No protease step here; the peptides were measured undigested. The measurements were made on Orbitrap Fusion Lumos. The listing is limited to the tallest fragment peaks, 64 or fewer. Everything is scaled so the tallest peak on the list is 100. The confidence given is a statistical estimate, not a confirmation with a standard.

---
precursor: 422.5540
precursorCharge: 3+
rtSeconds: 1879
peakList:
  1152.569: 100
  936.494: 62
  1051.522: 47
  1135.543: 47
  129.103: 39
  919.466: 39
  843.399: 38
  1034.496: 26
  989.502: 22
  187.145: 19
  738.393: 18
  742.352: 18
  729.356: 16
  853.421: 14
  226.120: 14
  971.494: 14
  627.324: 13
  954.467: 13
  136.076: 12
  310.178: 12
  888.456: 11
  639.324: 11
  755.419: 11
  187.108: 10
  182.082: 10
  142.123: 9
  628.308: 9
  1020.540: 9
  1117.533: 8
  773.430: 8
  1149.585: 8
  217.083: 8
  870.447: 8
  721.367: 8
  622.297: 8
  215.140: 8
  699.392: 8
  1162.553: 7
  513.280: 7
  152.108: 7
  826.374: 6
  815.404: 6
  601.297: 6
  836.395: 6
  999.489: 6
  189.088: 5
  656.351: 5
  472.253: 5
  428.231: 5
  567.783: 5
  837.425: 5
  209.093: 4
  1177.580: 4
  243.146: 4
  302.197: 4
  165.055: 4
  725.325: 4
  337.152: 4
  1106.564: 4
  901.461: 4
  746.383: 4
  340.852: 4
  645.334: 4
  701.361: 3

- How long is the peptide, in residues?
  10 amino acid residues.

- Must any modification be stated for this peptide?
  No, there is none to report.

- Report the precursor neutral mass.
  1264.640 Da, the result of (m/z minus 1.00728) times 3.

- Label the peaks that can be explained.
  182.082: y1, 310.178: y2, 837.425: y6, 936.494: y7, 1051.522: y8, 1152.569: y9, 215.140: b2, 919.466: y7-NH3, 1034.496: y8-NH3, 1135.543: y9-NH3, 567.783: y9-H2O^2, 187.145: a2, 189.088: internal-TD-CO, 217.083: internal-TD, 243.146: internal-NK, 472.253: internal-TDVR, 513.280: internal-VREQ, 136.076: imm Y

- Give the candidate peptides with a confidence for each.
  {"LTDVREQNKY": "98%"}

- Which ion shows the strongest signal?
  The peak at m/z 1152.569 is y9: the last 9 residues (TDVREQNKY), charge 1+.

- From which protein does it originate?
  ATPase family AAA domain-containing protein 5 (ATAD5, Q96QE3), residues 1663 to 1672.

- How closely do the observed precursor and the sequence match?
  Theory gives m/z 422.5543; the error is then -0.8 ppm.

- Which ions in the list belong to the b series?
  b2.